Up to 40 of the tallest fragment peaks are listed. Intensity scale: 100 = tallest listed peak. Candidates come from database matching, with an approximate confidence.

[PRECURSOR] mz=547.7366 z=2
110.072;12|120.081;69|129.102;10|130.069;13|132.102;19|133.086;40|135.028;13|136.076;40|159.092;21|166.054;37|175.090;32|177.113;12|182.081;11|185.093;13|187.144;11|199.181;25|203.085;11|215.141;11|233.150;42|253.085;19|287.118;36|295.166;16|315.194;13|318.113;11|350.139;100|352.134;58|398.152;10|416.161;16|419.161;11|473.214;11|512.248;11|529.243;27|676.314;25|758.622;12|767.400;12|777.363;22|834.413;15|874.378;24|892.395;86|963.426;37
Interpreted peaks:
ion	m/z
y2	287.118
y3	416.161
y4	529.243
y5	676.314
y6	777.363
y7	892.395
y8	963.426
b2	203.085
b3	318.113
b4	419.161
b8++	473.214
y3-H2O	398.152
y7-H2O	874.378
a2	175.090
immonium H	110.072
immonium F	120.081
Peptide call: MADTFLEHM (confidence 99%)
Modifications: none
Formula: C47H71N11O15S2
Precursor mass error: +1.3 ppm
Share of listed intensity explained: 44%
Protein's organism: Homo sapiens
Precursor neutral mass: 1093.459 Da

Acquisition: Species of origin: Homo sapiens. Sample conditions: material: primary tumor tissue (rectum); clinical group: rectum adenocarcinoma; extract: HLA class I peptides (W6/32 immunoprecipitation). Protease treatment was omitted before the peptides were measured. The measurements were made on Orbitrap Ascend.